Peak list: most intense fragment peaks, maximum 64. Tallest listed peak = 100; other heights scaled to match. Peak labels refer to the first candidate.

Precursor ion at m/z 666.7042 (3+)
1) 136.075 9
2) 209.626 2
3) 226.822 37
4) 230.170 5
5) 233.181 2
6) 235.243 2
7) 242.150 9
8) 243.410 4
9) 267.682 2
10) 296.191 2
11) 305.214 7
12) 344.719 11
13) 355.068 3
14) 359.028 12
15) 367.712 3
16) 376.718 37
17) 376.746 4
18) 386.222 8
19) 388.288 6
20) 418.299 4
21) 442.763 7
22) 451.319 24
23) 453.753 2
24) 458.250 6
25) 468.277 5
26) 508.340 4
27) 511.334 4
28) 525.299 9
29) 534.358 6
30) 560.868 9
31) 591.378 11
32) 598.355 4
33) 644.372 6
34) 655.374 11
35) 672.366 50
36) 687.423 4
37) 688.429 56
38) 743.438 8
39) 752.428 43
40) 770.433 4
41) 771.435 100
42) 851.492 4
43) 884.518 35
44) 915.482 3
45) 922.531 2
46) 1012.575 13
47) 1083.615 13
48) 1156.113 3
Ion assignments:
- 451.319: y(1)
- 598.355: y(2)
- 655.374: y(3)
- 752.428: y(4)
- 376.718: y(4)^2
- 458.250: y(5)^2
- 468.277: b(1)
- 525.299: b(2)
- 672.366: b(3)
- 771.435: b(4)
- 884.518: b(5)
- 1012.575: b(6)
- 1083.615: b(7)
- 534.358: y(2)-64
- 591.378: y(3)-64
- 688.429: y(4)-64
- 344.719: y(4)-64^2
- 851.492: y(5)-64
- 922.531: y(6)-64
- 644.372: a(3)
- 743.438: a(4)
- 242.150: IQ internal
- 136.075: Y immonium
- 305.214: whole tag
Proposed peptide: (+304.21)-YGFVIQAYPGM(+15.99)K(+304.21)
Assignment confidence: near certain, 99%
Modifications: a TMTpro tag on the N-terminus, oxidation on M11 and a TMTpro tag on K12 | Formula: C82[13C]14H146N16[15N]4O23S | Matched intensity: 78% | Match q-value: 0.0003 | Protein: Prepilin-type N-terminal cleavage/methylation domain-containing protein (Bd2725, Q6MJP5) | Position in protein: 110-121 | Neutral mass: 1997.091 Da

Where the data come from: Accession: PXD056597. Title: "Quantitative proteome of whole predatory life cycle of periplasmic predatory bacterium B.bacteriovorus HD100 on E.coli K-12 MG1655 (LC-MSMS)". This sample is of Bdellovibrio bacteriovorus HD100 origin. Experimental condition: strain: HD100 and K-12 MG1655; material: cell pellet; genotype: wild type; medium: Ca/HEPES buffer. The proteins underwent trypsin digestion. Which instrument? Orbitrap Fusion Lumos.